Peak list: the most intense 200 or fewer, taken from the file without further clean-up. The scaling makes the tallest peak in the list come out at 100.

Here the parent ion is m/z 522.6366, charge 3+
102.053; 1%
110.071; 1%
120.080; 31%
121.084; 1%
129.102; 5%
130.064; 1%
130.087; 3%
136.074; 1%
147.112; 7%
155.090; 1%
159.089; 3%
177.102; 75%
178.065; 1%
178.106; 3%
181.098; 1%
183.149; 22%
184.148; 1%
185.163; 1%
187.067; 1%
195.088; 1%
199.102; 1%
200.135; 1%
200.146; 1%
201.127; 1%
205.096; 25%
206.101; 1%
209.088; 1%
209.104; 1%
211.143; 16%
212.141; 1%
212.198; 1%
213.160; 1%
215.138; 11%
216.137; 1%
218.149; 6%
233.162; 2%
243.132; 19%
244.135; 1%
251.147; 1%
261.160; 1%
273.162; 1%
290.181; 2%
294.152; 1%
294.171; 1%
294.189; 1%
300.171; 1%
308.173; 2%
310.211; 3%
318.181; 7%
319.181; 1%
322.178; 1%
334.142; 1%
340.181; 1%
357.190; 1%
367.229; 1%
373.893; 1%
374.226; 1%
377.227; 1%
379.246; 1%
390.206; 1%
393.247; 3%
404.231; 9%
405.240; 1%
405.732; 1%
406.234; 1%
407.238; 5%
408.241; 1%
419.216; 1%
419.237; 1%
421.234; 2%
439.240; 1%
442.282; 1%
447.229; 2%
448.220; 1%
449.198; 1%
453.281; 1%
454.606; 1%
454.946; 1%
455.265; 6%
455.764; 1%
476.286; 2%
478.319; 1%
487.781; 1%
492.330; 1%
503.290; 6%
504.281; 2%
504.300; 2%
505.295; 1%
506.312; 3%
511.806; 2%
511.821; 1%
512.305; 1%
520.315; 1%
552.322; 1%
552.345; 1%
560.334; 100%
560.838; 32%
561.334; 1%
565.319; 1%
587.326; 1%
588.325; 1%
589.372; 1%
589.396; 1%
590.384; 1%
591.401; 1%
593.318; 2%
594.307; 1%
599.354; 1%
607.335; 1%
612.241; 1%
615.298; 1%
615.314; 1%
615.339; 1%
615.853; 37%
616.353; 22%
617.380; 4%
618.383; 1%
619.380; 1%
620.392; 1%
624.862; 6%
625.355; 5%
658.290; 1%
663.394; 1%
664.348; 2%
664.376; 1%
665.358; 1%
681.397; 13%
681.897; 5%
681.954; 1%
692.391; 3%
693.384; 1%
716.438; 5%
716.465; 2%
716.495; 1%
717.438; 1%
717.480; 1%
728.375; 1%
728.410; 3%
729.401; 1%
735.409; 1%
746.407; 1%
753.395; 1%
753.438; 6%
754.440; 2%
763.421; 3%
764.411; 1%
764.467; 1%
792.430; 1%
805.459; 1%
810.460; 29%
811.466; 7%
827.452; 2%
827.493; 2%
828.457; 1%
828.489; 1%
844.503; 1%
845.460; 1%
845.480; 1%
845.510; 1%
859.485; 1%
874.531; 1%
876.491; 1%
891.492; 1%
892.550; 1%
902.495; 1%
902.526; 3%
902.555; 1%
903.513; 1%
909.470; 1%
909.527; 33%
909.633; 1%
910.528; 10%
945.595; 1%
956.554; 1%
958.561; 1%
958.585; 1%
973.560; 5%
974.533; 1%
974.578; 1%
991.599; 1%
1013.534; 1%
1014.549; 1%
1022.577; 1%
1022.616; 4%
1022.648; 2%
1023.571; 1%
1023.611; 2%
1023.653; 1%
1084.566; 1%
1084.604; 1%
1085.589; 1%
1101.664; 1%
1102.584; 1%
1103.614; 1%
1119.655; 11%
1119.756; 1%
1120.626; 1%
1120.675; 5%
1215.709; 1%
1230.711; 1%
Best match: GFIEPIVGHLVWAK - 99%
Modifications: none | Formula: C77H116N18O17 | Theoretical neutral mass: 1564.8766 Da | Intensity explained: 81% | Bonds covered: 11 of 13
Identified fragments: 102.05 = immonium E, 110.07 = immonium H, 120.08 = immonium F, 121.08 = immonium F isotope, 129.10 = y(1)-H2O, 130.09 = y(1)-NH3, 147.11 = y(1), 159.09 = immonium W, 177.10 = a(2), 178.11 = a(2) isotope, 183.15 = int PI-CO, 185.16 = int IV-CO, 195.09 = int GH, 205.10 = b(2), 206.10 = b(2) isotope, 211.14 = int PI, 213.16 = int IV, 215.14 = int IE-CO, 218.15 = y(2), 233.16 = int FI-CO, 243.13 = int IE, 244.14 = int IE isotope, 251.15 = int HL, 261.16 = int FI, 290.18 = a(3), 294.15 = int VGH, 300.17 = b(3)-H2O, 308.17 = int GHL, 310.21 = int PIV, 318.18 = b(3), 357.19 = int VWA, 377.23 = y(6) 2+, 404.23 = y(3), 405.73 = y(7) 2+, 406.23 = y(7) 2+ isotope, 407.24 = int IVGH, 408.24 = int IVGH isotope, 447.23 = b(4), 455.27 = y(8) 2+, 455.76 = y(8) 2+ isotope, 503.29 = y(4), 511.81 = y(9) 2+, 512.31 = y(9) 2+ isotope, 560.33 = y(10) 2+, 560.84 = y(10) 2+ isotope, 599.35 = y(5)-NH3, 615.85 = y(11)-H2O 2+, 616.35 = y(11)-H2O 2+ isotope, 624.86 = y(11) 2+, 681.40 = y(12) 2+, 681.90 = y(12) 2+ isotope, 746.41 = y(13)-NH3 2+, 753.44 = y(6), 754.44 = y(6) isotope, 810.46 = y(7), 811.47 = y(7) isotope, 909.53 = y(8), 910.53 = y(8) isotope, 1022.62 = y(9), 1023.61 = y(9) isotope, 1119.66 = y(10), 1230.71 = y(11)-H2O

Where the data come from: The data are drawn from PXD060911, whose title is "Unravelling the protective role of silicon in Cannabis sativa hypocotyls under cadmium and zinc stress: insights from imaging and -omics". Organism of origin: Cannabis sativa. The study asks how cadmium and zinc stress affect bast fibre formation in young hemp hypocotyls, and whether silicon protects against them. Plants were grown as control, silicon alone, cadmium, cadmium plus silicon, zinc, and zinc plus silicon, with 4 biological replicates each. Hypocotyl cell wall proteins were extracted in fractions and analysed by proteomics alongside microscopy. Recorded for this sample: material: hypocotyl; treatment: cadmium + silicon. The proteins underwent trypsin digestion. Instrument and fragmentation method: TripleTOF 6600, CID.